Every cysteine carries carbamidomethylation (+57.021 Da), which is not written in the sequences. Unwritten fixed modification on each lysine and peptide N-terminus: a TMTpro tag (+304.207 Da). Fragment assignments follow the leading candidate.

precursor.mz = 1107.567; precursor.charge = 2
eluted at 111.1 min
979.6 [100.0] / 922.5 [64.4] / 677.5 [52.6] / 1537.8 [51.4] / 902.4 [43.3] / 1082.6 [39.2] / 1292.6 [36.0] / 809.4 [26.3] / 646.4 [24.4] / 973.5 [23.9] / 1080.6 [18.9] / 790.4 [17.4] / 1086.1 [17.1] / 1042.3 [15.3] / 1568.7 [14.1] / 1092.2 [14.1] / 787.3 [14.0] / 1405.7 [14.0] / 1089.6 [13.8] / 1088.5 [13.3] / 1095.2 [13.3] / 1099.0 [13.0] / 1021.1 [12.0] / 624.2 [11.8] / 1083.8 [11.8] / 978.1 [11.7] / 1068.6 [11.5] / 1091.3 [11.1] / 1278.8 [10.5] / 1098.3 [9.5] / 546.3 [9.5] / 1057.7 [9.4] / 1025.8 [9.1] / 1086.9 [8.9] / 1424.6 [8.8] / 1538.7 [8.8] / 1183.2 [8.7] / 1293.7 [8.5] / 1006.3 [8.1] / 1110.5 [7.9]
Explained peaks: {"646.4": "b4", "677.5": "y6", "790.4": "y7", "809.4": "b5", "922.5": "b6", "979.6": "b7", "1082.6": "a8", "1110.5": "b8", "1292.6": "y12", "1293.7": "y12 13C", "1405.7": "y13", "1424.6": "b11", "1537.8": "b12", "1538.7": "b12 13C", "1568.7": "y14"}
Peptide call: GQGVYLGMPGCLPVYDAL, high
Formula: C94[13C]7H157N21[15N]2O28S2; Calculated monoisotopic mass: 2213.1185 Da; Explained intensity: 58%; Bond coverage: 7 of 17; Source protein: Endoplasmic reticulum resident protein 29 (ERP29, P30040); Peptide ends: one end was not made by the enzyme

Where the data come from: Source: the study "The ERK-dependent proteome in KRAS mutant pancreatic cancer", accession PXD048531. The sample under study is from Homo sapiens. The sample: material: cultured cells; health: pancreatic ductal adenocarcinoma (KRAS mutant); extract: total peptides (global proteome); multiplexed conditions: SCH772984 1 uM vs vehicle (DMSO), 1 h and 24 h; fraction: 8. Digestion was done with trypsin. The peptide ions were fragmented by CID; the mass spectrometer was Orbitrap Fusion Lumos. The fragment scans are low resolution (about ±0.5 m/z).